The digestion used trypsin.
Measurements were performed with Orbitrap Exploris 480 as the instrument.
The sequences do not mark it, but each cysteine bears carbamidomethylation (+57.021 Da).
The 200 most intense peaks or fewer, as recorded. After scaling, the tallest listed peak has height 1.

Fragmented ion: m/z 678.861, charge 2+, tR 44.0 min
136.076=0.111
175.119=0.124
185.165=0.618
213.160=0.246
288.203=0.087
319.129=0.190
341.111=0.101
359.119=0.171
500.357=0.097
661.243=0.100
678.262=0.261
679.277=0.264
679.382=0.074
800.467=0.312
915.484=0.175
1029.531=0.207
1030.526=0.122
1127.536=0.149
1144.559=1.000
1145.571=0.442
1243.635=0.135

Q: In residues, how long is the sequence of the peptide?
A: The peptide has 12 residues.

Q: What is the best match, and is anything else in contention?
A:
1. IVDNDGNEVLLR - 0.99

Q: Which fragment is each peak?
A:
mz,ion
1144.559,y10
185.165,a2
1145.571,y10 isotope
800.467,y7
213.160,b2
1029.531,y9
915.484,y8
1127.536,y10-NH3
1243.635,y11
175.119,y1
1030.526,y9 isotope
500.357,y4
288.203,y2

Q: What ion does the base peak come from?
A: You are looking at y10 at m/z 1144.559, which corresponds to the last 10 residues (DNDGNEVLLR), charge 1+.

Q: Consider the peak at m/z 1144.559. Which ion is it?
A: The ion at m/z 1144.559 is y10, corresponding to the last 10 residues (DNDGNEVLLR), charge 1+.

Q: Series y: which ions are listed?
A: y1, y2, y4, y7, y8, y9, y10 and y11.